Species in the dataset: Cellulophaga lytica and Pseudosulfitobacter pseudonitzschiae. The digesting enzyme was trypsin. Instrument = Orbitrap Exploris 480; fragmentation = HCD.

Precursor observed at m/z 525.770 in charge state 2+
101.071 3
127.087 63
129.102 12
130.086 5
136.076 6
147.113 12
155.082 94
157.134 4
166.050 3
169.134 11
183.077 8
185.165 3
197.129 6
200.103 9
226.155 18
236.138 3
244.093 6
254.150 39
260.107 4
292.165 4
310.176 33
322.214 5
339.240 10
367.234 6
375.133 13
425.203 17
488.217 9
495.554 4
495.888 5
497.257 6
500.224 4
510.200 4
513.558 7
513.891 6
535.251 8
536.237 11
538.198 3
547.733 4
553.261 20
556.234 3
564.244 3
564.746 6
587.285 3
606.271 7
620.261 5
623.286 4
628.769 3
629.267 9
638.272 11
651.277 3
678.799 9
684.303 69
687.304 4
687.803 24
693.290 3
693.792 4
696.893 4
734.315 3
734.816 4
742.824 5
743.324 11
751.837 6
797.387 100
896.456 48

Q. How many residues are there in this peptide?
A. Residue count: 9.

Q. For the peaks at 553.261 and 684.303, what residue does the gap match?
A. The separation is 131.042, consistent with methionine (M) at residue mass 131.040.

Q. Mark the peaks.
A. 147.113 y1 | 310.176 y2 | 425.203 y3 | 553.261 y4 | 684.303 y5 | 797.387 y6 | 896.456 y7 | 497.257 y8^2 | 155.082 b2 | 254.150 b3 | 367.234 b4 | 129.102 y1-H2O | 130.086 y1-NH3 | 292.165 y2-H2O | 535.251 y4-H2O | 536.237 y4-NH3 | 236.138 b3-H2O | 127.087 a2 | 226.155 a3 | 339.240 a4 | 169.134 PV-CO internal | 197.129 PV internal | 244.093 QD internal | 260.107 MQ internal | 375.133 MQD internal | 488.217 LMQD internal | 538.198 MQDY internal | 101.071 immonium Q | 136.076 immonium Y

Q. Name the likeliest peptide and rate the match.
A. {"GPVLMQDYK": "almost certain"}

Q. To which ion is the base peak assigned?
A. What appears at m/z 797.387 is y6, namely the last 6 residues (LMQDYK), charge 1+.